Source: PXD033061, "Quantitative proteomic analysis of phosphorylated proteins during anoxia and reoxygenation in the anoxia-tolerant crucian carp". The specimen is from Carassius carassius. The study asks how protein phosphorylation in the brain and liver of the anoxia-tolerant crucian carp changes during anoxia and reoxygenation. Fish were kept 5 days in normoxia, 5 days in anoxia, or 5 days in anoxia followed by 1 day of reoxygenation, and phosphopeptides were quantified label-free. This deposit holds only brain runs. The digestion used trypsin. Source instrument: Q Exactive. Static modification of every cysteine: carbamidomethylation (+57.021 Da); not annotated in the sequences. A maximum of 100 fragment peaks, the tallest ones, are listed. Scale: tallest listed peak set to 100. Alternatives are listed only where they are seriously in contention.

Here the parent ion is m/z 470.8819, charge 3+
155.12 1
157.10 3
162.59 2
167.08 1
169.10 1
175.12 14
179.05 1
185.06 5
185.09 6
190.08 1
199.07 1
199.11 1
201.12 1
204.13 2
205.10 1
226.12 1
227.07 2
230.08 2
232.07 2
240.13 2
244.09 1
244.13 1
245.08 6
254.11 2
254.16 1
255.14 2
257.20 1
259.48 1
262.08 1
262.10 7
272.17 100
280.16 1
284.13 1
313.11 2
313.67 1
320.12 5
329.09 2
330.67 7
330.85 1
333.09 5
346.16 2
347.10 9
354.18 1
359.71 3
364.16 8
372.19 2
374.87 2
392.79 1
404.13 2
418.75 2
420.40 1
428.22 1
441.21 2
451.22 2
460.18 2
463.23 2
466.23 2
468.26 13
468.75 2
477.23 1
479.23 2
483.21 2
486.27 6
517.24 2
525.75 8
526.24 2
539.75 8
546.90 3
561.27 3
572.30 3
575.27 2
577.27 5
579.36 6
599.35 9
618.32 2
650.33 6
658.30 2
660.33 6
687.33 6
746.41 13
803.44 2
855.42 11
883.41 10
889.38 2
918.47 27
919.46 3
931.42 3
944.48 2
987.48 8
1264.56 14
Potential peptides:
1) KKNDIFGDCADQ (prob. 0.99)
PTMs: only the fixed ones
Elemental formula: C58H91N17O22S
Calculated mass: 1409.6245 Da
Precursor mass error: -0.5 ppm
Matched intensity: 30%
Bond coverage: 9 of 11
Source protein: Rab GDP dissociation inhibitor (LOC113067954, A0A6P6MJN0)
Peak assignments:
ion	m/z
y2-H2O	244.09
y2-NH3	245.08
b2	257.20
y2	262.10
int. FGD	320.12
int. GDC	333.09
int. DCA	347.10
int. GDCA	404.13
b8-NH3(2+)	451.22
b4-H2O	468.26
b4	486.27
b9(2+)	539.75
b10(2+)	575.27
b5	599.35
b6	746.41
b7	803.44
b8	918.47
b11	1264.56